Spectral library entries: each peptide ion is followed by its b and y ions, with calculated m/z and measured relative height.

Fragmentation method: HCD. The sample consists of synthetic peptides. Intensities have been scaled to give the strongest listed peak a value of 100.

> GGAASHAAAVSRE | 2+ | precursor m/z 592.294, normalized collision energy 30
115.050|1 "b2"
186.087|26 "b3"
257.124|15 "b4"
304.162|4 "y2"
344.156|12 "b5"
391.194|22 "y3"
420.720|70 "y8(2+)"
464.236|51 "y9(2+)"
481.215|37 "b6"
490.262|20 "y4"
499.754|33 "y10(2+)"
518.768|19 "b12(2+)"
535.273|21 "y11(2+)"
552.253|47 "b7"
561.299|36 "y5"
563.784|10 "y12(2+)"
623.290|22 "b8"
632.336|90 "y6"
694.327|13 "b9"
703.373|100 "y7"
793.395|11 "b10"
840.432|40 "y8"
880.427|2 "b11"
927.464|29 "y9"
998.501|5 "y10"

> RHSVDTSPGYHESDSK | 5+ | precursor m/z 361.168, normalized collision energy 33
147.113|27 "y1"
147.587|16 "b2(2+)"
191.103|25 "b3(2+)"
234.145|71 "y2"
240.638|17 "b4(2+)"
294.167|44 "b2"
298.151|100 "b5(2+)"
340.486|5 "y9(3+)"
348.675|17 "b6(2+)"
349.172|10 "y3"
351.656|16 "y6(2+)"
381.199|51 "b3"
436.204|16 "y4"
461.699|7 "y8(2+)"
480.268|25 "b4"
510.225|8 "y9(2+)"
565.246|18 "y5"
595.295|67 "b5"
696.342|7 "b6"
702.305|19 "y6"
922.390|10 "y8"

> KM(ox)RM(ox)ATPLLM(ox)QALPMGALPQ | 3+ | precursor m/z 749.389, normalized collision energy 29
147.076|21 "y1"
244.129|100 "y2"
357.213|3 "y3"
675.341|2 "b11(2+)"
710.859|6 "b12(2+)"
767.401|19 "b13(2+)"
897.486|1 "y9"
909.958|6 "b16(2+)"
945.477|18 "b17(2+)"
961.496|3 "b8"
1002.019|14 "b18(2+)"
1074.580|2 "b9"
1221.615|1 "b10"
1533.795|4 "b13"

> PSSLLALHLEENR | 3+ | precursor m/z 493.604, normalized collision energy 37
175.119|17 "y1"
185.092|16 "b2"
272.124|13 "b3"
289.162|42 "y2"
385.208|5 "b4"
399.199|55 "y6(2+)"
410.240|3 "b8(2+)"
418.204|21 "y3"
455.741|11 "y7(2+)"
491.259|14 "y8(2+)"
498.292|5 "b5"
547.247|50 "y4"
547.801|13 "y9(2+)"
569.329|9 "b6"
604.343|4 "y10(2+)"
647.859|5 "y11(2+)"
660.331|100 "y5"
691.375|8 "y12(2+)"
797.390|95 "y6"
910.474|47 "y7"
981.511|66 "y8"
1094.595|22 "y9"
1207.679|2 "y10"